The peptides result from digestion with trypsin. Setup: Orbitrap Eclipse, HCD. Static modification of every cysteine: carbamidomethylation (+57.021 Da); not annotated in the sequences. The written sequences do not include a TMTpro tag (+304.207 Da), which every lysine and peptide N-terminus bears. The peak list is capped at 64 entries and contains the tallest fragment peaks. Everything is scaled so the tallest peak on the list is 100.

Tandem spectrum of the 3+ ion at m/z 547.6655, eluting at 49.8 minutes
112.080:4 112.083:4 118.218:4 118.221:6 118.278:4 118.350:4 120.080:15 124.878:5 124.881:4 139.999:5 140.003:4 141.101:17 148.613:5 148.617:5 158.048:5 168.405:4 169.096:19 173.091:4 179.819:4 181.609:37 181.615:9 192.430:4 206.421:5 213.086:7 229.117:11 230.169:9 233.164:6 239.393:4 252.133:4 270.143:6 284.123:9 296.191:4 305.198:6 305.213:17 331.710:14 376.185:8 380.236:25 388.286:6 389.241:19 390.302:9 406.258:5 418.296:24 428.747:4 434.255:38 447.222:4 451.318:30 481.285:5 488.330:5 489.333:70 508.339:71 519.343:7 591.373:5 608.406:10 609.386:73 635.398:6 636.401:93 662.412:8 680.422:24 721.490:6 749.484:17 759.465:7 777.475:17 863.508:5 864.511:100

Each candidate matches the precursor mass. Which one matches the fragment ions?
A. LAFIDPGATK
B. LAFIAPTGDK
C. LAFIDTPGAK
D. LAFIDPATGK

D, that is, LAFIDPATGK.

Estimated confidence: very high
Fragment annotation:
y1: 451.318
y2: 508.339
y3: 609.386
y3 2+: 305.198
y4: 680.422
y5: 777.475
y5 2+: 389.241
b1: 418.296
b2: 489.333
b3: 636.401
b4: 749.484
b5: 864.511
y3-H2O: 591.373
y3-H2O 2+: 296.191
y4-H2O: 662.412
y4-H2O 2+: 331.710
y5-H2O: 759.465
y5-H2O 2+: 380.236
a1: 390.302
a3: 608.406
a4: 721.490
internal-PA-CO: 141.101
internal-PA: 169.096
internal-AT: 173.091
internal-DP: 213.086
internal-ID: 229.117
internal-PAT-H2O: 252.133
internal-PAT: 270.143
internal-DPA: 284.123
internal-FID: 376.185
internal-AFID: 447.222
imm. F: 120.080
whole tag: 305.213